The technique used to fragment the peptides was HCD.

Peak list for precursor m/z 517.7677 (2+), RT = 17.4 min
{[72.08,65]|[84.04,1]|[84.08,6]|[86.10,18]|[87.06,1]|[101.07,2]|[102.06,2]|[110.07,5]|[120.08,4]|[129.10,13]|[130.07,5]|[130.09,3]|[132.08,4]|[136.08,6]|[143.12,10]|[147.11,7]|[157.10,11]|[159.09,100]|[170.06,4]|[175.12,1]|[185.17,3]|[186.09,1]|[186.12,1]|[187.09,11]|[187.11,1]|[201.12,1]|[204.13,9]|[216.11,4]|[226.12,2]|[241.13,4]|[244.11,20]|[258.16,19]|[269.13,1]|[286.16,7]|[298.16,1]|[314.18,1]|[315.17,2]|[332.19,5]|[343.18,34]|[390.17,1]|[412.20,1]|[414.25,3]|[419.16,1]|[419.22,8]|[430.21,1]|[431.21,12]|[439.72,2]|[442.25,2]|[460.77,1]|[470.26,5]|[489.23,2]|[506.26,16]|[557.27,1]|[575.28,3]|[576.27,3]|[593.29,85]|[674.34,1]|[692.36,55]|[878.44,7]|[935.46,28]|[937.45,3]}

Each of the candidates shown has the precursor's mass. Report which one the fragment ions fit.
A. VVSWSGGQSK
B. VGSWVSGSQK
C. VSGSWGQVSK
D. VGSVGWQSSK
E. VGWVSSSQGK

Select E (VGWVSSSQGK). A count of matched b and y ions gives 3 for A, 8 for B, 3 for C, 5 for D and 13 for E.

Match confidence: 0.99
Ions assigned: y1 147.11 | y2 204.13 | y3 332.19 | y4 419.22 | y5 506.26 | y6 593.29 | y7 692.36 | y8 878.44 | y8²⁺ 439.72 | y9 935.46 | b2 157.10 | b3 343.18 | b4 442.25 | y1-NH3 130.09 | y2-H2O 186.12 | y2-NH3 187.11 | y3-H2O 314.18 | y3-NH3 315.17 | y5-NH3 489.23 | y6-H2O 575.28 | y6-NH3 576.27 | y7-H2O 674.34 | y8-NH3²⁺ 431.21 | a2 129.10 | a4 414.25 | int. QG 186.09 | int. GW-CO 216.11 | int. GW 244.11 | int. WV-CO 258.16 | int. WV 286.16 | int. SSSQ 390.17 | int. GWVS 430.21 | imm. V 72.08 | imm. Q-NH3 84.04 | imm. K-NH3 84.08 | imm. Q 101.07 | imm. W 159.09